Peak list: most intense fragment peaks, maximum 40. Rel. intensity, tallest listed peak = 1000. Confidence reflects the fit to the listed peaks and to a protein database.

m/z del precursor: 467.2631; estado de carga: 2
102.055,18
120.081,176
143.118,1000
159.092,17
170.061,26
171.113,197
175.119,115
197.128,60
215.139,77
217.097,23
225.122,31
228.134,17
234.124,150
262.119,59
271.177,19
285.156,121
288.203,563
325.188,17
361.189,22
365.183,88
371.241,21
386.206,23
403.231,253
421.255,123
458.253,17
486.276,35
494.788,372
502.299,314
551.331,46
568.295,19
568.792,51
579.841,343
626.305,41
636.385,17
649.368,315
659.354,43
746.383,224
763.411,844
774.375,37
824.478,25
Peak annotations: 120.081 (Imm-F), 143.118 (a2), 171.113 (b2), 175.119 (y1), 228.134 (internal-IN), 234.124 (internal-NF-CO), 262.119 (internal-NF), 271.177 (y2-NH3), 285.156 (b3), 288.203 (y2), 325.188 (y5 2+), 361.189 (internal-NFV), 386.206 (y3-NH3), 403.231 (y3), 458.253 (precursor-H2O 2+), 502.299 (y4), 649.368 (y5), 746.383 (y6-NH3), 763.411 (y6)
Rank 1: GINFVDLR
Estimated confidence: high
PTMs: none | Molecular formula: C42H68N12O12 | Matched intensity: 75% | Organism: Cellulophaga lytica | Stretches of unproven order: G1-I2

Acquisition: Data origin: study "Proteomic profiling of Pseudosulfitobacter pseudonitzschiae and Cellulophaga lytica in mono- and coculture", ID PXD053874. Organisms in this study: Cellulophaga lytica and Pseudosulfitobacter pseudonitzschiae. The sample: material: cells from agar colonies; medium: RMAR agar (1.2% agar). Digestion: trypsin. Peptides were fragmented with HCD and the spectra were recorded on Orbitrap Exploris 480.